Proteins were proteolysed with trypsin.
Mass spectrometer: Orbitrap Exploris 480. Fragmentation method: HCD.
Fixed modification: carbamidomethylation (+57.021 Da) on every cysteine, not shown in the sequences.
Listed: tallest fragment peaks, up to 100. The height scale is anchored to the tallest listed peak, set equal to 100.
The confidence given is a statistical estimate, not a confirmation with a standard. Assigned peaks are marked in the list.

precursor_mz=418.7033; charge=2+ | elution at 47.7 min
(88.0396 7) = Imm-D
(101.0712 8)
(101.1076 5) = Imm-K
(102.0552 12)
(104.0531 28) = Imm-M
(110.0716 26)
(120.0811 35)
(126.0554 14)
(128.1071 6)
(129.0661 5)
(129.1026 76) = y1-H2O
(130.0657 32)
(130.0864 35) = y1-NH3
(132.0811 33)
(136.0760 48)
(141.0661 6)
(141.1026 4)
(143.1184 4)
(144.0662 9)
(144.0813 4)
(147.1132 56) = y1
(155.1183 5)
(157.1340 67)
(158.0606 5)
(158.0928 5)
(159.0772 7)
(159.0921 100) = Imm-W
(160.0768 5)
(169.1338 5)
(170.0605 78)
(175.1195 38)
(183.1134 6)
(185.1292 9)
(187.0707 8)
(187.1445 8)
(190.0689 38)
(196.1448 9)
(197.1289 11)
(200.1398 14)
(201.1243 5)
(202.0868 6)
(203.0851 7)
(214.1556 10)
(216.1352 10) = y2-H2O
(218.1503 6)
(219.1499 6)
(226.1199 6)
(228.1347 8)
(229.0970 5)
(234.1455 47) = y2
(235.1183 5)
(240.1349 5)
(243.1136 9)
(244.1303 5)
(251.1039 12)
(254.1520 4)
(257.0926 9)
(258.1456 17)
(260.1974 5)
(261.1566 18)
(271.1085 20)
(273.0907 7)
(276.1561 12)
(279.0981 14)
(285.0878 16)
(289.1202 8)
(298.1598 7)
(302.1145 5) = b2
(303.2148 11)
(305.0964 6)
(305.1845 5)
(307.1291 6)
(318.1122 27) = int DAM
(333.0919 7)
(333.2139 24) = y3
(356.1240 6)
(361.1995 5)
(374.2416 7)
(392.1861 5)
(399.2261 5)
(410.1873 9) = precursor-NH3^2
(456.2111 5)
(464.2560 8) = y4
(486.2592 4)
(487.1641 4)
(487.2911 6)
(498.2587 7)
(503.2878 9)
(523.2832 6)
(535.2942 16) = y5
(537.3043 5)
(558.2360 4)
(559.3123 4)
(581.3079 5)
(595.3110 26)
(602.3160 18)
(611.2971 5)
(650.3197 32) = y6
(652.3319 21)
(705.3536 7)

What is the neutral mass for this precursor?
Applying (m/z − 1.00728) × 2 yields 835.392 Da.

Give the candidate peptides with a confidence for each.
WDAMVSK 0.99